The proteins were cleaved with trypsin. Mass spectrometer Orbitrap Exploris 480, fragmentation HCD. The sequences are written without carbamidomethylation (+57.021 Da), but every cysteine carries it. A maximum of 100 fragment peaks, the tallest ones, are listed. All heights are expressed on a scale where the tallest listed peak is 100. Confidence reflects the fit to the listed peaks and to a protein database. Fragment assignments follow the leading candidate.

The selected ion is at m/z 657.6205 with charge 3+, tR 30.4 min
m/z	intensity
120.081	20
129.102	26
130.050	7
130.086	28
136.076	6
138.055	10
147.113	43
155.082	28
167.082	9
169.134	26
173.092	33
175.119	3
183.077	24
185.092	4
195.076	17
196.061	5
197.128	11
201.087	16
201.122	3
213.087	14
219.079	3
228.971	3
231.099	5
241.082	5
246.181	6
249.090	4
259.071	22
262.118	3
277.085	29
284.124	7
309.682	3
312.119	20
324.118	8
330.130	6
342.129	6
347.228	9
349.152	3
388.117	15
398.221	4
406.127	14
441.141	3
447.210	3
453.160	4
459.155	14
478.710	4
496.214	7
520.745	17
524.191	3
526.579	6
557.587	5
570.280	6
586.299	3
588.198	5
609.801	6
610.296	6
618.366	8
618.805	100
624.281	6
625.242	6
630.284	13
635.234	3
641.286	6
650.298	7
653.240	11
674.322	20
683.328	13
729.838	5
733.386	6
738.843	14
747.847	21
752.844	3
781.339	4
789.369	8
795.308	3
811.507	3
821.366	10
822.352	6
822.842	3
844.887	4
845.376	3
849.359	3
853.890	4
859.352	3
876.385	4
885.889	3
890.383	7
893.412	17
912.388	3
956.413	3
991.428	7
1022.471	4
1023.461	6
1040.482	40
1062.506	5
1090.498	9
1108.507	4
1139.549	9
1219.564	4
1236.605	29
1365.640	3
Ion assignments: 147.11 -> y1+, 246.18 -> y2+, 347.23 -> y3+, 309.68 -> y5++, 733.39 -> y6+, 893.41 -> y7+, 447.21 -> y7++, 1040.48 -> y8+, 520.75 -> y8++, 1139.55 -> y9+, 570.28 -> y9++, 1236.61 -> y10+, 618.81 -> y10++, 1365.64 -> y11+, 683.33 -> y11++, 747.85 -> y12++, 821.37 -> y13++, 885.89 -> y14++, 201.09 -> b2+, 330.13 -> b3+, 129.10 -> y1-H2O+, 130.09 -> y1-NH3+, 876.39 -> y7-NH3+, 1022.47 -> y8-H2O+, 1023.46 -> y8-NH3+, 609.80 -> y10-H2O++, 610.30 -> y10-NH3++, 674.32 -> y11-H2O++, 738.84 -> y12-H2O++, 789.37 -> y13-CH4SO++, 853.89 -> y14-CH4SO++, 183.08 -> b2-H2O+, 312.12 -> b3-H2O+, 459.16 -> b4-H2O+, 588.20 -> b5-H2O+, 173.09 -> a2+, 169.13 -> internal PV-CO, 197.13 -> internal PV, 201.12 -> internal TV, 249.09 -> internal EM(ox)-CO, 277.09 -> internal EM(ox), 388.12 -> internal EM(ox)E-H2O, 406.13 -> internal EM(ox)E, 120.08 -> Imm-F
Top candidate: EAEM(ox)EEPVFCDRDTVK
Certainty: confident, 99%
Bond coverage: 13 of 15
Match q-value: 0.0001
Neutral mass: 1969.840 Da